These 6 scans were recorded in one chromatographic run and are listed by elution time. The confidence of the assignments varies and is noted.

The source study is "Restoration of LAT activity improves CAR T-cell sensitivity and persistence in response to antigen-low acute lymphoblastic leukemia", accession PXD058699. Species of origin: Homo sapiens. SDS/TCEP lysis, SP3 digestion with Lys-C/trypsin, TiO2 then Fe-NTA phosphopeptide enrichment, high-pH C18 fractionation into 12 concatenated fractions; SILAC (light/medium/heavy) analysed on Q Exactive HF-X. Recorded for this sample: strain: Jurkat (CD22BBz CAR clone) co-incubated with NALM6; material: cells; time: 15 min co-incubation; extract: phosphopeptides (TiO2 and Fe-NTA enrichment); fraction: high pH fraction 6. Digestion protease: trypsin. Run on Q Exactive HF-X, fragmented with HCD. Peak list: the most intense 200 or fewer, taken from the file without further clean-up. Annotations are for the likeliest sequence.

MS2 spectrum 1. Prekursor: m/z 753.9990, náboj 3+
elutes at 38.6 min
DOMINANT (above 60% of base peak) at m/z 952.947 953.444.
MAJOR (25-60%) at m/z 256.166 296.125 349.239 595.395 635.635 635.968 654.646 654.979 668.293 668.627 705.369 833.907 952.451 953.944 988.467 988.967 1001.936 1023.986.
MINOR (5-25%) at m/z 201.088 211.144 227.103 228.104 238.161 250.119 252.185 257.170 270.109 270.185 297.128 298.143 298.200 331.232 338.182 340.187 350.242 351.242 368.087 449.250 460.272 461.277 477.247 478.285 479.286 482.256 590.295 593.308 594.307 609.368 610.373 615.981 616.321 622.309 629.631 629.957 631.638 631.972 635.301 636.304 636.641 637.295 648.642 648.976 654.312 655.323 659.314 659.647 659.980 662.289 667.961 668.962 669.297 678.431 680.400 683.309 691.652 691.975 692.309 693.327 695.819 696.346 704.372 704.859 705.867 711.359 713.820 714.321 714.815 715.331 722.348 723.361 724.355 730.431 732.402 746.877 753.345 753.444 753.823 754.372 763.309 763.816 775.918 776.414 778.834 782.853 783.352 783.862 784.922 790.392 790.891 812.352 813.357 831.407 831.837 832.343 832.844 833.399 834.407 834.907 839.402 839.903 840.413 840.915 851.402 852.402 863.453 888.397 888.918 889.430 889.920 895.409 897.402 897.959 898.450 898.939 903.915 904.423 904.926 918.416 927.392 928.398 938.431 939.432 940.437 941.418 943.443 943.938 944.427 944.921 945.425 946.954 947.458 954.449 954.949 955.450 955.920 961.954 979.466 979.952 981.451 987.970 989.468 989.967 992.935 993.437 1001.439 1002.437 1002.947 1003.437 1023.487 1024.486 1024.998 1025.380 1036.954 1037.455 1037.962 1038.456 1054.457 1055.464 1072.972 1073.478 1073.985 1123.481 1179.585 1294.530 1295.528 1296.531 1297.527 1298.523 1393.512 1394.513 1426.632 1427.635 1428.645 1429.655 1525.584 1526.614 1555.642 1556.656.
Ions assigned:
- y2, 238.161
- y5, 595.395
- y5++, 298.200
- y10, 1179.585
- y10++, 590.295
- y12++, 711.359
- y13++, 746.877
- y14++, 790.392
- y15++, 833.907
- y17++, 946.954
- y17+++, 631.638
- b2, 201.088
- b3, 368.087
- y6-H2O, 678.431
- y15-H3PO4++, 784.922
- b3-H3PO4, 270.109
- y17+++ isotope, 631.972
- y14++ isotope, 790.891
- y15++ isotope, 834.407
- y15++ 2nd isotope, 834.907
- y17++ isotope, 947.458
Peptide call: AES[Phospho]PESSAIESTQS[Phospho]TPQK[Label:2H(4)]GR[Label:13C(6)]
Confidence: 0.45
Runners-up: AES[Phospho]PESSAIES[Phospho]TQSTPQK[Label:2H(4)]GR[Label:13C(6)], 0.25; AES[Phospho]PESSAIESTQST[Phospho]PQK[Label:2H(4)]GR[Label:13C(6)], 0.15; AES[Phospho]PESSAIEST[Phospho]QSTPQK[Label:2H(4)]GR[Label:13C(6)], 0.05
The doubt is over which residue is modified.
Protein's organism: Homo sapiens

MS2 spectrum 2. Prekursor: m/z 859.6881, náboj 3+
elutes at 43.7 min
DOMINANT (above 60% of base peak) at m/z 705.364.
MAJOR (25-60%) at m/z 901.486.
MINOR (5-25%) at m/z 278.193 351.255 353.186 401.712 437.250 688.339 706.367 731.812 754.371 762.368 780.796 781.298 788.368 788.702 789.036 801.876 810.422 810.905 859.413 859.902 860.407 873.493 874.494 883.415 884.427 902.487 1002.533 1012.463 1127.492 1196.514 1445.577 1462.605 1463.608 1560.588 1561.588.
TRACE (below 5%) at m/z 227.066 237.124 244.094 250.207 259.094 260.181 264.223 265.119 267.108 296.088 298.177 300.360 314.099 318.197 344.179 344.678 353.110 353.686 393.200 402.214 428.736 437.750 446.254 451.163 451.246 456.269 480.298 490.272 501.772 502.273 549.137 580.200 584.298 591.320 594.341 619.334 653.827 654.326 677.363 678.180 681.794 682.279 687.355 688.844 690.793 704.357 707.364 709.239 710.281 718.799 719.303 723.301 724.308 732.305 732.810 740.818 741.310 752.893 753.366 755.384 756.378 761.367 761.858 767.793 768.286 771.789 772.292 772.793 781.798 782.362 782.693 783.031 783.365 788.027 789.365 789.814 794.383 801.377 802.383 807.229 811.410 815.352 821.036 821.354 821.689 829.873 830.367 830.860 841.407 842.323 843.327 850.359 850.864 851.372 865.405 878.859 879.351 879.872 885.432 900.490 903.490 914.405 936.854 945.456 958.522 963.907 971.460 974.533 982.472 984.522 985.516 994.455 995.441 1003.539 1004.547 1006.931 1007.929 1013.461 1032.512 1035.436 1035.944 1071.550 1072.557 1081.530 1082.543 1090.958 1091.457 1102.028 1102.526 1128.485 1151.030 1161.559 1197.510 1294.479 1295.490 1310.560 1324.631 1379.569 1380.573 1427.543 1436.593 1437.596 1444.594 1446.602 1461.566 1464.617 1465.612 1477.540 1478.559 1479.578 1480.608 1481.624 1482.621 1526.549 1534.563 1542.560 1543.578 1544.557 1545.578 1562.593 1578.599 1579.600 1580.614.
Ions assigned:
- y2, 250.207
- y3, 351.255
- y4, 480.298
- y5, 594.341
- y6, 754.371
- y7, 883.415
- y8, 1012.463
- y9, 1127.492
- y10, 1294.479
- y15++, 936.854
- b2, 260.181
- b4, 490.272
- b5, 591.320
- b6, 705.364
- b6++, 353.186
- b7++, 401.712
- b8, 901.486
- b8++, 451.246
- b9, 1002.533
- b9++, 501.772
- y7-H2O, 865.405
- y8-H2O, 994.455
- y10-H3PO4, 1196.514
- y11-H3PO4, 1310.560
- y12-H3PO4, 1477.540
- y13-H3PO4, 1578.599
- b4-NH3++, 237.124
- b6-H2O, 687.355
- b6-NH3, 688.339
- b6-H2O++, 344.179
- b7-NH3++, 393.200
- b9-H2O, 984.522
- b10-H3PO4, 1071.550
- a8, 873.493
- a9, 974.533
- internal NE, 244.094
- internal EE, 259.094
- internal PVT, 298.177
- b6-H2O++ isotope, 344.678
- b6++ isotope, 353.686
- b7++ isotope, 402.214
- b9++ isotope, 502.273
- b6 isotope, 706.367
- b6 2nd isotope, 707.364
- a8 isotope, 874.494
- b8 isotope, 902.487
- b8 2nd isotope, 903.490
- b9 isotope, 1003.539
- b9 2nd isotope, 1004.547
- y8 isotope, 1013.461
- b10-H3PO4 isotope, 1072.557
- y10-H3PO4 isotope, 1197.510
- y10 isotope, 1295.490
- y13-H3PO4 isotope, 1579.600
- y13-H3PO4 2nd isotope, 1580.614
Peptide call: R[Label:13C(6)]PTETNPVTS[Phospho]NS[Phospho]DEEC[Carbamidomethyl]NETVK[Label:2H(4)]
Confidence: 0.99
Runners-up: -
Mods: a heavy SILAC label on R1, phosphorylation on S10, phosphorylation on S12, carbamidomethylation on C16 and a SILAC label on K21 | Molecular formula: C89[13C]6H153[2H]4N29O48P2S | Protein's organism: Homo sapiens

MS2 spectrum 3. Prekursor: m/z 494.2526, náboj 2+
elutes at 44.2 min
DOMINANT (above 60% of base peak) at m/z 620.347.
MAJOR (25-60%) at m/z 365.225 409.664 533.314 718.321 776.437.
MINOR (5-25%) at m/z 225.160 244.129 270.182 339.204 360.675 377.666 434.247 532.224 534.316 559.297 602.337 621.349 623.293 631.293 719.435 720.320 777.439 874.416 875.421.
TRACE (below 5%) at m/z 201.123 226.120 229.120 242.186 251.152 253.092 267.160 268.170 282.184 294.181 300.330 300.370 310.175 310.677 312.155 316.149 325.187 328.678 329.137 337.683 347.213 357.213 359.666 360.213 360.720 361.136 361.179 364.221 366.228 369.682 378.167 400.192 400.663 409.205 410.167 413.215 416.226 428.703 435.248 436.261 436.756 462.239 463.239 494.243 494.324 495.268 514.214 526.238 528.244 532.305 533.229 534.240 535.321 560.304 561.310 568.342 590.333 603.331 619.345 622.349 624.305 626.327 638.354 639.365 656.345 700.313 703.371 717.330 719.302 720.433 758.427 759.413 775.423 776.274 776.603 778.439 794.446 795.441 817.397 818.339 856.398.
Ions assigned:
- y2, 268.170
- y3, 365.225
- y4, 532.224
- y5, 631.293
- y5++, 316.149
- y6, 718.321
- y6++, 359.666
- y7, 817.397
- y7++, 409.205
- y8, 874.416
- b3, 270.182
- b4, 357.213
- y3-H2O, 347.213
- y4-H3PO4, 434.247
- y4-H2O, 514.214
- y5-H3PO4, 533.314
- y5-H3PO4++, 267.160
- y6-H3PO4, 620.347
- y6-H2O, 700.313
- y6-H3PO4++, 310.677
- y7-H3PO4++, 360.213
- y7-H2O++, 400.192
- y8-H3PO4, 776.437
- y8-H2O, 856.398
- y8-H2O++, 428.703
- b4-H2O, 339.204
- a3, 242.186
- internal GVS-H2O, 226.120
- internal GVS, 244.129
- y3 isotope, 366.228
- y4-H3PO4 isotope, 435.248
- y4 isotope, 533.229
- y5-H3PO4 isotope, 534.316
- y5-H3PO4 2nd isotope, 535.321
- y6-H3PO4 isotope, 621.349
- y6-H3PO4 2nd isotope, 622.349
- y8-H3PO4 isotope, 777.439
- y8-H3PO4 2nd isotope, 778.439
- y8 isotope, 875.421
Peptide call: LGVSVS[Phospho]PSR[Label:13C(6)]
Confidence: 0.99
Runners-up: -
Mods: phosphorylation on S6 and a heavy SILAC label on R9 | Molecular formula: C32[13C]6H69N12O16P | Protein's organism: Homo sapiens

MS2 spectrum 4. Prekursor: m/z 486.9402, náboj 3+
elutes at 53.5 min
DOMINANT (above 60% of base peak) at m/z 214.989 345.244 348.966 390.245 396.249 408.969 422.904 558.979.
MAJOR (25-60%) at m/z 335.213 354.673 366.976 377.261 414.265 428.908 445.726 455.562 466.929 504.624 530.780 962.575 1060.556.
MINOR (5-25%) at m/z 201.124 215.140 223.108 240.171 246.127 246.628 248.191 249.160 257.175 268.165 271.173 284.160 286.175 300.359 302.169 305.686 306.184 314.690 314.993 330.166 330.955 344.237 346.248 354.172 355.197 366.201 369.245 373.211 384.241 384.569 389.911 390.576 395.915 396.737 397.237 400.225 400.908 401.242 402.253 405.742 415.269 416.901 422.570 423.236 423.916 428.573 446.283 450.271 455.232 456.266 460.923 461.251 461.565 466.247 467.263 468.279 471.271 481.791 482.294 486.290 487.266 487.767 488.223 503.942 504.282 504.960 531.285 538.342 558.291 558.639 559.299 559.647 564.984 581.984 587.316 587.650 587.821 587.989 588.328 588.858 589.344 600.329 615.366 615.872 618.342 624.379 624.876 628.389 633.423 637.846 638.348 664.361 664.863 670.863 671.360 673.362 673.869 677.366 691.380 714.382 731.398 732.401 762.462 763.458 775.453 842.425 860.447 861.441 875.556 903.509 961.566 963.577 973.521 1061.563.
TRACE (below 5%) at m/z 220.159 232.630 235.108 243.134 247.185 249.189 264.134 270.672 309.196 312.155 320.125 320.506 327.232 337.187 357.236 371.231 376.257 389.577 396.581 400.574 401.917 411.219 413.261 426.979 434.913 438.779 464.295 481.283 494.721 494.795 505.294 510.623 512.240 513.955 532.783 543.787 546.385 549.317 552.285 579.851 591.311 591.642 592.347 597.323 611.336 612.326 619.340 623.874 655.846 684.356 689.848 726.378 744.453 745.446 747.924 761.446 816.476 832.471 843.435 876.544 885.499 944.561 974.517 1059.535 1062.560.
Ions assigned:
- y2, 248.191
- y3, 345.244
- y4, 512.240
- y6, 731.398
- y6++, 366.201
- y7, 860.447
- y8, 973.521
- y9, 1060.556
- y9++, 530.780
- y10++, 587.316
- y11++, 637.846
- y12++, 673.362
- b3, 286.175
- y3-H2O, 327.232
- y4-H3PO4, 414.265
- y5-H3PO4, 546.385
- y6-H3PO4, 633.423
- y7-H3PO4, 762.462
- y7-H2O, 842.425
- y9-H3PO4, 962.575
- y9-H3PO4++, 481.791
- y11-H3PO4++, 588.858
- y12-H3PO4++, 624.379
- y12-H2O++, 664.361
- b3-H2O, 268.165
- b5-H2O, 468.279
- internal TIS-H2O, 284.160
- internal TIS, 302.169
- internal SLE-H2O, 312.155
- internal SLE, 330.166
- internal ATIS, 373.211
- y3 isotope, 346.248
- y4-H3PO4 isotope, 415.269
- y9-H3PO4++ isotope, 482.294
- y9++ isotope, 531.285
- y10++ isotope, 587.821
- y12-H3PO4++ isotope, 624.876
- y11++ isotope, 638.348
- y12-H2O++ isotope, 664.863
- y12++ isotope, 673.869
- y6 isotope, 732.401
- y7-H2O isotope, 843.435
- y9-H3PO4 isotope, 963.577
- y8 isotope, 974.517
- y9 isotope, 1061.563
- y9 2nd isotope, 1062.560
Peptide call: IATISLESK[Label:2H(4)]S[Phospho]PPK[Label:2H(4)]
Confidence: 0.95
Runners-up: -
Mods: a SILAC label on K9, phosphorylation on S10 and a SILAC label on K13 | Molecular formula: C61H100[2H]8N15O23P | Protein's organism: Homo sapiens

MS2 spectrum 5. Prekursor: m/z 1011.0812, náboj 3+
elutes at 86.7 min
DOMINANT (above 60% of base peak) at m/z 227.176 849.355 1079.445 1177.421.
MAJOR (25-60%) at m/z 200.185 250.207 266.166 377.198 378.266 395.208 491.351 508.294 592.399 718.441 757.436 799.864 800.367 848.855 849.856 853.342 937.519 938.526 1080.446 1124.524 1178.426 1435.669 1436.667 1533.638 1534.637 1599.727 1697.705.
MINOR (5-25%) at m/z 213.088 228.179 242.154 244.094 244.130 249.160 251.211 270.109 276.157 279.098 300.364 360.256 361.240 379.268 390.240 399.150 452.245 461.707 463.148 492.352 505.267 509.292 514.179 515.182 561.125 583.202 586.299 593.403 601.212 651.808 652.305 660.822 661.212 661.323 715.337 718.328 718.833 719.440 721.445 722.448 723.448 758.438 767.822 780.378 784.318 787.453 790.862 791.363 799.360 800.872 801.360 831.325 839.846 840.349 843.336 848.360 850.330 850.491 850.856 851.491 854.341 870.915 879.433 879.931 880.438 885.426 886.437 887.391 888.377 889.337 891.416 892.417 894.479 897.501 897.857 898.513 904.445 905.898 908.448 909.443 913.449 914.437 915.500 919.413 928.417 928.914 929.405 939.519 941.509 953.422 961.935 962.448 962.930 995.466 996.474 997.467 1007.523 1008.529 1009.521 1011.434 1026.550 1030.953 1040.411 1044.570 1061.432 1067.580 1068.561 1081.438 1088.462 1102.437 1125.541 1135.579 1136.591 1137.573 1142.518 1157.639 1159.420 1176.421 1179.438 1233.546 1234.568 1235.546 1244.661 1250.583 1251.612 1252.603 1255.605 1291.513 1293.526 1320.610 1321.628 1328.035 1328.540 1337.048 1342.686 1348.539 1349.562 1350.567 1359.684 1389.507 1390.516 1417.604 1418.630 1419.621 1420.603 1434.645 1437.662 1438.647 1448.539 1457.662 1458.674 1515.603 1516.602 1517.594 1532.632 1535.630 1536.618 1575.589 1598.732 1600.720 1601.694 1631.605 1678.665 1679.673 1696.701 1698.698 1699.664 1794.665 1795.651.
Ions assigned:
- y2, 266.166
- y3, 395.208
- y4, 508.294
- y6, 718.441
- y7, 885.426
- y9, 1142.518
- y10, 1255.605
- y12, 1457.662
- y16++, 928.417
- b10, 1176.421
- y3-H2O, 377.198
- y7-H3PO4, 787.453
- y8-H3PO4, 915.500
- y8-H2O, 995.466
- y8-NH3, 996.474
- y9-H3PO4, 1044.570
- y9-H2O, 1124.524
- y10-H3PO4, 1157.639
- y11-H3PO4, 1244.661
- y12-H3PO4, 1359.684
- y16-H3PO4++, 879.433
- y16-H2O++, 919.413
- b10-NH3, 1159.420
- b16-H3PO4, 1678.665
- b16-H3PO4++, 839.846
- y6 isotope, 719.440
- y16-H3PO4++ isotope, 879.931
- y16-H3PO4++ 2nd isotope, 880.438
- y7 isotope, 886.437
- y16++ isotope, 928.914
- y12 isotope, 1458.674
- b16-H3PO4 isotope, 1679.673
Peptide call: K[Label:2H(4)]GFNGC[Carbamidomethyl]DS[Phospho]PEPDGEDSLEQS[Phospho]PLLEDK[Label:2H(4)]
Confidence: 0.60
Runners-up: K[Label:2H(4)]GFNGC[Carbamidomethyl]DSPEPDGEDS[Phospho]LEQS[Phospho]PLLEDK[Label:2H(4)], 0.30
The doubt is over which residue is modified.
Protein's organism: Homo sapiens

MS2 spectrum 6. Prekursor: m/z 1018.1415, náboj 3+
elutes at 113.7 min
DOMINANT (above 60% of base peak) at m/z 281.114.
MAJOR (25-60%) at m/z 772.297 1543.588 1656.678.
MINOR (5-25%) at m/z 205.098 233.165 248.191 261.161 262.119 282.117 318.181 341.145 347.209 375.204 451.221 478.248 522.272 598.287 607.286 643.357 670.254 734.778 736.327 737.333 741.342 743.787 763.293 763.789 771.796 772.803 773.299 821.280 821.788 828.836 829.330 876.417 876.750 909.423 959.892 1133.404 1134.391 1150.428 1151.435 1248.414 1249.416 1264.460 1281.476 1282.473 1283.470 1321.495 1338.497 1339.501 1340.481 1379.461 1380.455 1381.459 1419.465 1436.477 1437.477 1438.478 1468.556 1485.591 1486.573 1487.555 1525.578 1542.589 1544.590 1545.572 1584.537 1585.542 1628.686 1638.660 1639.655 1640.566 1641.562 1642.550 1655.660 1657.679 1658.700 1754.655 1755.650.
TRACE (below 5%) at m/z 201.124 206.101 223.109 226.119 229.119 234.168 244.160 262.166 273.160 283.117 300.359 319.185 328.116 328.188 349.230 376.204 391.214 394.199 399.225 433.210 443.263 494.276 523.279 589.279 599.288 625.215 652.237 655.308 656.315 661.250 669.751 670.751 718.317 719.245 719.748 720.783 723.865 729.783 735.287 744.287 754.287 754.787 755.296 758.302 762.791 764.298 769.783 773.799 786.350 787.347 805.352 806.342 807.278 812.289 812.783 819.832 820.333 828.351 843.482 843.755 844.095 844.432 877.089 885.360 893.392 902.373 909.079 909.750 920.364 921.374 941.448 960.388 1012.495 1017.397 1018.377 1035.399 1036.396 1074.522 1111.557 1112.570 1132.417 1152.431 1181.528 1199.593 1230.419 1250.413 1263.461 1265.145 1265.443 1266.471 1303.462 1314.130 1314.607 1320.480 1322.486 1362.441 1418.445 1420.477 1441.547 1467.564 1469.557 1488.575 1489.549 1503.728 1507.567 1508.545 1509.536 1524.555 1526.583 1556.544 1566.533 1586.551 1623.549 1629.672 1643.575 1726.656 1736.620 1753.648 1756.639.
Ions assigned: none made
Peptide call: none found